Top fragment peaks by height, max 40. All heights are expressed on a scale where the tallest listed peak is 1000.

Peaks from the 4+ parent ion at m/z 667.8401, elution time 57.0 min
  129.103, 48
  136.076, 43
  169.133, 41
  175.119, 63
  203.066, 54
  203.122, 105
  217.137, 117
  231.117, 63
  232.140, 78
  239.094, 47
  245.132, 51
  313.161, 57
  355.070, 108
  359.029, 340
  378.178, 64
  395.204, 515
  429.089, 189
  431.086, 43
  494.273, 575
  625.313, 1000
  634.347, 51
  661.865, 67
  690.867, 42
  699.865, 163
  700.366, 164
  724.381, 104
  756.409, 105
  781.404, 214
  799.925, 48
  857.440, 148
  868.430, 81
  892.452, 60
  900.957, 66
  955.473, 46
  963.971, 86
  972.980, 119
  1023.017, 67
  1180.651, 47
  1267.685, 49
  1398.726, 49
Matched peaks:
| m/z | ion |
|---|---|
| 175.12 | y1 +R |
| 232.14 | y2 +G |
| 395.20 | y3 +Y |
| 494.27 | y4 +V |
| 625.31 | y5 +M |
| 313.16 | y5 2+ |
| 724.38 | y6 +V |
| 781.40 | y7 +G |
| 868.43 | y8 +S |
| 955.47 | y9 +S |
| 245.13 | b2 +IM |
| 1180.65 | b9 |
| 1267.69 | b10 +S |
| 634.35 | b10 2+ |
| 1398.73 | b11 +M |
| 699.87 | b11 2+ |
| 756.41 | b12 2+ +I |
| 799.93 | b13 2+ +S |
| 857.44 | b14 2+ +D |
| 900.96 | b15 2+ +S |
| 972.98 | b17 2+ +SG |
| 378.18 | y3-NH3 |
| 690.87 | b11-H2O 2+ |
| 963.97 | b17-H2O 2+ |
| 217.14 | a2 |
| 203.07 | int SD |
| 203.12 | int VM-CO |
| 231.12 | int VM |
| 136.08 | immonium Y |
| 700.37 | b11 2+ isotope |
Top candidate: IMDKLRYIFSMISDSSGVMVYGR
Probability correct: 99%
Theoretical neutral mass: 2667.3223 Da | Matched intensity: 81% | Bonds covered: 15 of 22 | From protein: Dystrobrevin alpha (DTNA, Q9Y4J8) | Location: 144-166 | Taxon: Homo sapiens | Neutral mass: 2667.331 Da | Order taken from the database: I1-M2, D3-F9

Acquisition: Material from Homo sapiens was analysed. Digested with trypsin. Fragmentation was done with HCD.